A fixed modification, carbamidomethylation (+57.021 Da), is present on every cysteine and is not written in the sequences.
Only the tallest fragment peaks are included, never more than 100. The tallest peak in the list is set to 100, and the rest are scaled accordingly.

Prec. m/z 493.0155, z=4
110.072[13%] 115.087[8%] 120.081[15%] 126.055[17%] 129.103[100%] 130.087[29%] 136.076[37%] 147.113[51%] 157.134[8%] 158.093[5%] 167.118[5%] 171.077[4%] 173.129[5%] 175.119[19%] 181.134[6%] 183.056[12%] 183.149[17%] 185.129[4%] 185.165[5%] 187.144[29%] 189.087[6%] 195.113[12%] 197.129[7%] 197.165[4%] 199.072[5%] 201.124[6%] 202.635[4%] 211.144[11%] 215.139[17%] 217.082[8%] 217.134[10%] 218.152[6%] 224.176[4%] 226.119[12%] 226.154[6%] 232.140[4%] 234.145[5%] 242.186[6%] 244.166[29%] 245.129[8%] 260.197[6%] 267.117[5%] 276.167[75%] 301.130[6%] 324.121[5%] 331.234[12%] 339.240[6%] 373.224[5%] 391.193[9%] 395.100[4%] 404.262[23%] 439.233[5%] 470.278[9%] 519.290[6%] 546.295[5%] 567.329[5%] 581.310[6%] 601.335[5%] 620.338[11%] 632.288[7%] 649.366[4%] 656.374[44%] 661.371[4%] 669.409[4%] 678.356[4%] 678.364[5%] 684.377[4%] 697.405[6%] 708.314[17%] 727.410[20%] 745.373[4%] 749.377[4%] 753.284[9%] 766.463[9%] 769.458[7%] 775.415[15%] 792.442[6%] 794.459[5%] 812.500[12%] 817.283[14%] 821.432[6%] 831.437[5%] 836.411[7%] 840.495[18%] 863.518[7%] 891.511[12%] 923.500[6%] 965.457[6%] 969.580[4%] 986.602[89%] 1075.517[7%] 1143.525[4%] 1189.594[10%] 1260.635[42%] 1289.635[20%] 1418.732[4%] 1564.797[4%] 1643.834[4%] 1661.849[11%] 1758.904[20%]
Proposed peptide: KIPPPFKPQVESETDTR (good, 90%)
Precursor error: +0.6 ppm
Intensity explained: 14%
Cleavages seen: 7 of 16
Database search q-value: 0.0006
Measured neutral mass: 1968.033 Da
Residues whose order the peaks leave open: K1-I2, P4-F6, K7-E11, S12-T14
Assigned peaks: {"120.081": "Imm-F", "158.093": "y1-NH3", "175.119": "y1", "224.176": "b2-H2O", "242.186": "b2", "276.167": "y2", "339.240": "b3", "391.193": "y3", "708.314": "y6", "1143.525": "y10-H2O", "1289.635": "y11"}

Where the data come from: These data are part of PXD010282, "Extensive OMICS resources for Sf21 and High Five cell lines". The study's record names Spodoptera frugiperda and Trichoplusia ni. The digestion used trypsin. Processing: isotope clusters collapsed and converted to charge 1; other peaks left as measured.